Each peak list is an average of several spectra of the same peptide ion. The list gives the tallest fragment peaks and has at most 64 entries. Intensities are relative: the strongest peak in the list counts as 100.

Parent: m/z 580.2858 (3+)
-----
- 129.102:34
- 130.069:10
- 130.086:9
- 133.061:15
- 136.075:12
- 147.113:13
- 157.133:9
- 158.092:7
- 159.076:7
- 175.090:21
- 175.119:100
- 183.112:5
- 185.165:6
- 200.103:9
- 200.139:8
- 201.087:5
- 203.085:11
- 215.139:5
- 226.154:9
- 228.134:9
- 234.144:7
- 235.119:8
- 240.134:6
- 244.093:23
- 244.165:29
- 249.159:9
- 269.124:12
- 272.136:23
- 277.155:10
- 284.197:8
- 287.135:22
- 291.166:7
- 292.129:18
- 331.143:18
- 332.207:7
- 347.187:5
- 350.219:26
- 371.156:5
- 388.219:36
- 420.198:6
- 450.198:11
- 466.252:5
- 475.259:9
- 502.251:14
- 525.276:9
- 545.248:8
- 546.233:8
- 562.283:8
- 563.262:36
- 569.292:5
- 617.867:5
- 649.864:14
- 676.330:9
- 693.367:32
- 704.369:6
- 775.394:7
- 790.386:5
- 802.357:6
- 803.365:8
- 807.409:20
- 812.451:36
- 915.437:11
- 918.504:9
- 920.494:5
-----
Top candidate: MAQVSAETIN[Deamidated]PAHPGSK, probability 90%; alternatively MAQ[Deamidated]VSAETINPAHPGSK, probability 10%
Too few site-determining ions to place the modification firmly.
Formula: C73H119N21O26S
Matched intensity: 24%
Protein match: Protease 3 (ptrA, P05458)
Taxon: Escherichia coli
Order taken from the database: M1-A2, V4-N10, P11-A12
Annotation (first sequence): y1 = 147.113; y2 = 234.144; y3 = 291.166; y4 = 388.219; y5 = 525.276; y7 = 693.367; y7²⁺ = 347.187; b2 = 203.085; b3 = 331.143; y1-H2O = 129.102; y1-NH3 = 130.086; y8-H2O = 790.386; a2 = 175.090

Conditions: Derived from Escherichia coli. Which fragmentation method? HCD.